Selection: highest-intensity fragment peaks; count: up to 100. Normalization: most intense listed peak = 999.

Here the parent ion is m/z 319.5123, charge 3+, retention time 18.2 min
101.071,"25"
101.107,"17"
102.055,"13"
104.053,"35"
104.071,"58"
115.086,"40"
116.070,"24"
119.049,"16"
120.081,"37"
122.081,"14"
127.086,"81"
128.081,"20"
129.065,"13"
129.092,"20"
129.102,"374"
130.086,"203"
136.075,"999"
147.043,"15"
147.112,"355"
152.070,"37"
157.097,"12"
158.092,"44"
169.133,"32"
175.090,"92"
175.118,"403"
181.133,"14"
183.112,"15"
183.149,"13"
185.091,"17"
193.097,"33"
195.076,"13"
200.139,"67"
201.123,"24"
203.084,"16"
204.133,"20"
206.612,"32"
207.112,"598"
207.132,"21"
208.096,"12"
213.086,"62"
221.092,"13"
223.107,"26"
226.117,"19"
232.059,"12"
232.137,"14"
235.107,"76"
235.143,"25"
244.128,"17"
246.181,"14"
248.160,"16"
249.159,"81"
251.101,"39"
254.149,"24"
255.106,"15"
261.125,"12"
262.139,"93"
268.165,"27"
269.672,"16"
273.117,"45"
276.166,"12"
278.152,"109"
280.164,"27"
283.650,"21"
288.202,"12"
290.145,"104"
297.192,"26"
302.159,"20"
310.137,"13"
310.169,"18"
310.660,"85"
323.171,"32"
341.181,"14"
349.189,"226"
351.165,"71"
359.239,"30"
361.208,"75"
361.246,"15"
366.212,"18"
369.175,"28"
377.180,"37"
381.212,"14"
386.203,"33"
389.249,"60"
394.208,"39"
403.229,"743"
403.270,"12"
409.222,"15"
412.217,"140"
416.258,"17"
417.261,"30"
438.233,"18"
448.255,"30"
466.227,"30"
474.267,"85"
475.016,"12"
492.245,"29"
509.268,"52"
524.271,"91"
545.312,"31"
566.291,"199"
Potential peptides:
1) AKPDPVAMK, secure, 99%
Formula: C42H73N11O12S
Mass error: -1.1 ppm
Cleavages seen: 7 of 8
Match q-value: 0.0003
Fragment ions: 147.112: y_1, 278.152: y_2, 349.189: y_3, 448.255: y_4, 545.312: y_5, 200.139: b_2, 297.192: b_3, 412.217: b_4, 206.612: b_4(2+), 509.268: b_5, 129.102: y_1-18, 130.086: y_1-17, 261.125: y_2-17, 183.112: b_2-17, 280.164: b_3-17, 394.208: b_4-18, 492.245: b_5-17, 101.107: Imm-K, 104.053: Imm-M

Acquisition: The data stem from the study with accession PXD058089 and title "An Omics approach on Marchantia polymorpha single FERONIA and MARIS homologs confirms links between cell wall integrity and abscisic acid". This one is from Marchantia polymorpha. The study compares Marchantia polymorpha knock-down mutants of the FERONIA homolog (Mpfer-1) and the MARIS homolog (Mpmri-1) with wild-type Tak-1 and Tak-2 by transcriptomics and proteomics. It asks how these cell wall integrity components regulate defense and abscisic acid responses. Sample details: run type: fraction series; material: thallus with rhizoids; pooled conditions: Tak-1, Tak-2, Mpfer-1, Mpmri-1; extract: strong cation exchange fractionation; fraction: SCX fraction 6. Digestion protease: trypsin. Spectra were acquired by HCD fragmentation; the instrument was Q Exactive Plus.